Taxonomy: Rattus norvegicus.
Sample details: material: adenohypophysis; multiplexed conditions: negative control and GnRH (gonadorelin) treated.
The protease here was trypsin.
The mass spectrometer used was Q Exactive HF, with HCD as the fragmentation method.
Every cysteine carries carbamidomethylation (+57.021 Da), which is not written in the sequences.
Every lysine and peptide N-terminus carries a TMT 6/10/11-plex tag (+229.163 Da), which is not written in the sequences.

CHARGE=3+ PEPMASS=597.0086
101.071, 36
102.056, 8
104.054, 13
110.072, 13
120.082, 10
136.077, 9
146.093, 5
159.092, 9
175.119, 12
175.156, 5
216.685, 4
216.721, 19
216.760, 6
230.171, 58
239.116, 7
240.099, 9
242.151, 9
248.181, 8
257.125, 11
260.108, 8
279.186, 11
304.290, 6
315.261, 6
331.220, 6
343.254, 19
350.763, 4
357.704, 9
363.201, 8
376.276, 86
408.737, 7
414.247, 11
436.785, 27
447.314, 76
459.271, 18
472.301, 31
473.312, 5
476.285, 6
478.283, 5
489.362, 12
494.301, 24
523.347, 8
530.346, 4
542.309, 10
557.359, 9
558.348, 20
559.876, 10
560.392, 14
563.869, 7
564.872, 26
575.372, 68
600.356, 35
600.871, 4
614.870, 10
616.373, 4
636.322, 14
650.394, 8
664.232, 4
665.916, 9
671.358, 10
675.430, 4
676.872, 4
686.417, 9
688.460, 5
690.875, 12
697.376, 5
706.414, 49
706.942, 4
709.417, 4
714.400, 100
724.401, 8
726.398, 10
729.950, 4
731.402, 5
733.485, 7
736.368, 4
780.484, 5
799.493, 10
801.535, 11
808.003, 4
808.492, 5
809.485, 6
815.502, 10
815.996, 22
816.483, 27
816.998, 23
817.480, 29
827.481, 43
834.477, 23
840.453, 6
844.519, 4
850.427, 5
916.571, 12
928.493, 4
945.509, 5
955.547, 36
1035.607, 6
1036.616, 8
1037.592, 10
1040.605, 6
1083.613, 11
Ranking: {"LEQNLQQMQAK": 0.99}
Modifications: only the fixed ones
Chemical formula: C71[13C]8H135N19[15N]2O23S
Error: +3.9 ppm
Share of listed intensity explained: 53%
Cleavages seen: 10 of 10
From protein: Nucleoprotein TPR (Tpr, F1MA98)
Neutral mass: 1788.004 Da
Explained peaks:
376.276 y1
447.314 y2
575.372 y3
706.414 y4
834.477 y5
343.254 b1
472.301 b2
600.356 b3
714.400 b4
827.481 b5
955.547 b6
1083.613 b7
557.359 y3-H2O
558.348 y3-NH3
945.509 y6-NH3
697.376 b4-NH3
809.485 b5-H2O
315.261 a1
799.493 a5
242.151 internal-LQ
257.125 internal-QQ
260.108 internal-QM
101.071 Q immonium
102.056 E immonium
104.054 M immonium
230.171 whole tag